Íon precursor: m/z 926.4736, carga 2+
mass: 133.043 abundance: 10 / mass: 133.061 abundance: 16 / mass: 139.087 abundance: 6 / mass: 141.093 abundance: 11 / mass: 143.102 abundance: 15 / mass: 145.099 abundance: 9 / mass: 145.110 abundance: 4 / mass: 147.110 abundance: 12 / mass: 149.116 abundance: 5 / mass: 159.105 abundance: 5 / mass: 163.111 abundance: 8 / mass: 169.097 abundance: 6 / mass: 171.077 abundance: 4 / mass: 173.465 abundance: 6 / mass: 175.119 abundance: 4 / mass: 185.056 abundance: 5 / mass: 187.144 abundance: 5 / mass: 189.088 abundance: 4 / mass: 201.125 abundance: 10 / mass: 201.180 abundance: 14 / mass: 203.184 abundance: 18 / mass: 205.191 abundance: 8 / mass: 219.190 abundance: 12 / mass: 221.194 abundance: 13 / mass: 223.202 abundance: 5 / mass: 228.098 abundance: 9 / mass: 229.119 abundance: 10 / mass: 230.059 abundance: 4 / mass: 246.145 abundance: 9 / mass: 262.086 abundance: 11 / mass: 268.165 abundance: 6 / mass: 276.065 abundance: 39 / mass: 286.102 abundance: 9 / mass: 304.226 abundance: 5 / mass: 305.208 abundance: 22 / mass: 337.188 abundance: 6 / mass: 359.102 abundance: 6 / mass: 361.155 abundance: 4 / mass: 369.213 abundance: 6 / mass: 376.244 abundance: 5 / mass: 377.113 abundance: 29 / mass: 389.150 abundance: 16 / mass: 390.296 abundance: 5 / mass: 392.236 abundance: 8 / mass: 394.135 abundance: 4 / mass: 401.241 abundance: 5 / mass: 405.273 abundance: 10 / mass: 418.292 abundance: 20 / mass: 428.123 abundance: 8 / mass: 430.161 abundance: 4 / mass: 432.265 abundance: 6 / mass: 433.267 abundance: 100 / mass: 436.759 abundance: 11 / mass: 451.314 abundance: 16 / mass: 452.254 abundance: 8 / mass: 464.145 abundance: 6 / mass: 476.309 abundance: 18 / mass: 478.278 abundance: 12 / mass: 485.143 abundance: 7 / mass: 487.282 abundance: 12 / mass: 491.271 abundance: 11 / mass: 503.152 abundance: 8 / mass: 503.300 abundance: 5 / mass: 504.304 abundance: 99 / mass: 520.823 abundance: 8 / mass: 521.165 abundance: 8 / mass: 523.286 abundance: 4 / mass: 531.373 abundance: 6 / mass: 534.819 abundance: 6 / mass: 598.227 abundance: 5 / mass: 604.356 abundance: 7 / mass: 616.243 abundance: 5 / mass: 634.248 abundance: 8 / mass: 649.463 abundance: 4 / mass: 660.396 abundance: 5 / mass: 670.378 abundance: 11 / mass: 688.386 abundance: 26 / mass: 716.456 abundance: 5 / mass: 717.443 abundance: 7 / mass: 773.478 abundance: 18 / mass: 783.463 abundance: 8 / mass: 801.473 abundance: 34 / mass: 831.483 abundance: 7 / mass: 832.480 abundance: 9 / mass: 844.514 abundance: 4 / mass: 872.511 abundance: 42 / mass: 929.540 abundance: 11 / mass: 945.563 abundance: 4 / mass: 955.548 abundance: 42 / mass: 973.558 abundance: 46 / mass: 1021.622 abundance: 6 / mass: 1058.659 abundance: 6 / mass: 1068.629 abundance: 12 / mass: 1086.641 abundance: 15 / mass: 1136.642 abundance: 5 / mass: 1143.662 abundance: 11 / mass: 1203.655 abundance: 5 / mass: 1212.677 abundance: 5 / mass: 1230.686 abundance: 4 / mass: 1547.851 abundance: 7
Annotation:
| m/z | ion |
|---|---|
| 133.061 | y1+ |
| 246.145 | y2+ |
| 433.267 | b1+ |
| 504.304 | b2+ |
| 688.386 | b4+ |
| 801.473 | b5+ |
| 872.511 | b6+ |
| 973.558 | b7+ |
| 1086.641 | b8+ |
| 1143.662 | b9+ |
| 1230.686 | b10+ |
| 229.119 | y2-NH3+ |
| 487.282 | b2-NH3+ |
| 670.378 | b4-H2O+ |
| 783.463 | b5-H2O+ |
| 955.548 | b7-H2O+ |
| 1068.629 | b8-H2O+ |
| 1212.677 | b10-H2O+ |
| 405.273 | a1+ |
| 476.309 | a2+ |
| 660.396 | a4+ |
| 773.478 | a5+ |
| 844.514 | a6+ |
| 945.563 | a7+ |
| 169.097 | int. AP |
| 171.077 | int. ST-H2O |
| 189.088 | int. ST |
| 262.086 | int. TC[+57.0215] |
| 276.065 | int. C[+57.0215]D |
| 359.102 | int. TC[+57.0215]D-H2O |
| 369.213 | int. APSI |
| 377.113 | int. TC[+57.0215]D |
| 389.150 | int. C[+57.0215]DL |
| 464.145 | int. STC[+57.0215]D |
| 133.043 | immonium C(cam) |
Putative IDs:
- [+304.2054]-QAPSIATIGSTC[+57.0215]DLN, 99%
Modified residues: an iTRAQ 8-plex tag on the N-terminus and carbamidomethylation on C12
Formula: C70[13C]7H130N21[15N]O28S
Theoretical neutral mass: 1850.9351 Da
Matched intensity: 58%
Cleavage: one end was not made by the enzyme
Residues the ladder does not order: P3-S4, T11-D13

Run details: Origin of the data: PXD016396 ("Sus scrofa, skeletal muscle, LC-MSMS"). The sample derives from Sus scrofa domesticus. Sample details: run type: fraction series; strain: Duroc x Landrace x Large White crossbred; material: longissimus dorsi skeletal muscle; multiplexed diets: control (1.31% lysine), lysine deficiency (0.83% lysine), lysine rescue, pooled reference; fraction: 14. Cleaved with trypsin. Spectra were recorded on Orbitrap Fusion using HCD fragmentation.